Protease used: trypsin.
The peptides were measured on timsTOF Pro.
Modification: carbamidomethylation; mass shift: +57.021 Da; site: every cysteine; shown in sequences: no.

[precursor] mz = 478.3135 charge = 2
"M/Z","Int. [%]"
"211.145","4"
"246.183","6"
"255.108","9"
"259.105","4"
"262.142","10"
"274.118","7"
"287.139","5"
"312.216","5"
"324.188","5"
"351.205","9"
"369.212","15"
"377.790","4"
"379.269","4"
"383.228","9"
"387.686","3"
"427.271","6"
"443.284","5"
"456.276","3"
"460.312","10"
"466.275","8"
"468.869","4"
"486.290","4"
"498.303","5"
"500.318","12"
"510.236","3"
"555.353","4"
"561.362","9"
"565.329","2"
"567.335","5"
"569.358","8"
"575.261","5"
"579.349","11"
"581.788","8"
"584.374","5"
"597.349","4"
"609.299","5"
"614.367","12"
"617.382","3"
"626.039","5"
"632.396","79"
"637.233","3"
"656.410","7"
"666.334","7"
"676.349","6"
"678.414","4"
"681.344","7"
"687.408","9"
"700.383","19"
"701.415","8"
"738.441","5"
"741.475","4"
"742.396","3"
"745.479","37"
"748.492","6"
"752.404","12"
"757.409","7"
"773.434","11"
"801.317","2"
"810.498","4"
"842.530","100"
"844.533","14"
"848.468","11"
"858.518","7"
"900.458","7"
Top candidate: LPIATTIVK [99%]
Chemical formula: C45H82N10O12 | Theoretical neutral mass: 954.6114 Da | Matched intensity: 44% | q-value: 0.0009
Interpreted peaks: 211.145 -> b2, 246.183 -> y2, 383.228 -> int. PIAT, 443.284 -> y4-NH3, 460.312 -> y4, 561.362 -> y5, 579.349 -> b6-H2O, 597.349 -> b6, 632.396 -> y6, 745.479 -> y7, 842.530 -> y8